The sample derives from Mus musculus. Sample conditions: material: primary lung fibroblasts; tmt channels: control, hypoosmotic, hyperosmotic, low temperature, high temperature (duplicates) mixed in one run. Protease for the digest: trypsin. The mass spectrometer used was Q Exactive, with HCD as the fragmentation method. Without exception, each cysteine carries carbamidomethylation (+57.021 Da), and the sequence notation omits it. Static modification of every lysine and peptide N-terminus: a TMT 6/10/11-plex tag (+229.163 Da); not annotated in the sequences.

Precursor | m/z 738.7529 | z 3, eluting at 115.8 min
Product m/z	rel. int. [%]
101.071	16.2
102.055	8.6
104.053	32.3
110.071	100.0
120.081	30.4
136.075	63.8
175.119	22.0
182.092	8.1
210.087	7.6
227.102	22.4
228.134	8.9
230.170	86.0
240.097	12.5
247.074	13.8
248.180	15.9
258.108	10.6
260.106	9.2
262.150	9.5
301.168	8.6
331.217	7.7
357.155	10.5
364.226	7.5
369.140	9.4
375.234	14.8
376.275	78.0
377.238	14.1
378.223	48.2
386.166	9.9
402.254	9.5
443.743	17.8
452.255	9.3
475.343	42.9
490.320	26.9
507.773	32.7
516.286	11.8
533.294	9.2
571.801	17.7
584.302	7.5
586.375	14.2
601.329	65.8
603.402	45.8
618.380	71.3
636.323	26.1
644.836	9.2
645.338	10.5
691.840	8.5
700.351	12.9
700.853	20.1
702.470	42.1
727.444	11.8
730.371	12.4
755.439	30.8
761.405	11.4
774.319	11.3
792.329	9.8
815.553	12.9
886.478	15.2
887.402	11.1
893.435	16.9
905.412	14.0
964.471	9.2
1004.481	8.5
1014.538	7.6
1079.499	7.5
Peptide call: FLQHMQQEQIVQVK (confidence 99%)
Calculated mass: 2213.2396 Da
Mass error: -1.2 ppm
Matched intensity: 66%
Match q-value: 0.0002
Source protein: Eukaryotic translation initiation factor 2D (Eif2d, Q61211)
Protein's organism: Mus musculus
Measured neutral mass: 2213.237 Da
Stretches of unproven order: none
Annotation: 110.071: immonium H, 230.170: intact tag, 376.275: y1, 618.380: b3, 378.223: b4++, 603.402: y3, 475.343: y2, 702.470: y4, 507.773: b6++, 104.053: immonium M, 755.439: b4, 120.081: immonium F, 490.320: b2, 636.323: b8++, 700.853: b9++ iso1, 443.743: b5++, 571.801: b7++, 101.071: immonium Q, 886.478: b5, 586.375: y3-NH3, 377.238: b1, 815.553: y5, 700.351: b9++, 240.097: internal QE-H2O, 727.444: a4, 258.108: internal QE, 386.166: internal QQE, 260.106: internal MQ, 228.134: internal VQ, 102.055: immonium E, 691.840: b9-NH3++, 1014.538: b6